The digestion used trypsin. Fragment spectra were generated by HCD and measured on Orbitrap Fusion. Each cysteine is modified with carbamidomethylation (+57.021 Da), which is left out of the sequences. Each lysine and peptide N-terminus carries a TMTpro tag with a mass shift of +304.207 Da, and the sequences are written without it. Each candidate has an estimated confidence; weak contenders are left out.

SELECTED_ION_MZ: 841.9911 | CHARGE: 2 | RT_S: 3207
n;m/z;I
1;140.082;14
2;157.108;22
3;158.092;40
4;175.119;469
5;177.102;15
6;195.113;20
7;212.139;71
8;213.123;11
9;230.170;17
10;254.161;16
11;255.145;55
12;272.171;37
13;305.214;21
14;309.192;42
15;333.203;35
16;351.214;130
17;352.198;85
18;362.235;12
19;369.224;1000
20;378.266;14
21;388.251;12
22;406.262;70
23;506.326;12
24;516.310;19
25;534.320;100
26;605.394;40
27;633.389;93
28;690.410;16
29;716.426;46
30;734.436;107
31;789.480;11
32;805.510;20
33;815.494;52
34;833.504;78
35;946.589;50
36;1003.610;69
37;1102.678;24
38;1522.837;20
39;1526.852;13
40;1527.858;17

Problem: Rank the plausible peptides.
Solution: TQVTVLGVPDPPR
Confidence in the match: 0.99
Could also be: none close

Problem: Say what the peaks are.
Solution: y3 = 369.224; y1 = 175.119; y3-18 = 351.214; b4 = 734.436; b2 = 534.320; b3 = 633.389; y3-17 = 352.198; b5 = 833.504; b1 = 406.262; b7 = 1003.610; y2-17 = 255.145; b5-18 = 815.494; b6 = 946.589; b4-18 = 716.426; a3 = 605.394; y1-17 = 158.092; y2 = 272.171; b8 = 1102.678; y1-18 = 157.108; whole tag = 305.214; internal-PP = 195.113; a5 = 805.510; b2-18 = 516.310; y2-18 = 254.161; a1 = 378.266; a2 = 506.326

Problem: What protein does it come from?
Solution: Neural cell adhesion molecule L1-like protein (Chl1, M0RC17), residues 619 to 631 (other genes whose proteins hold it: 1).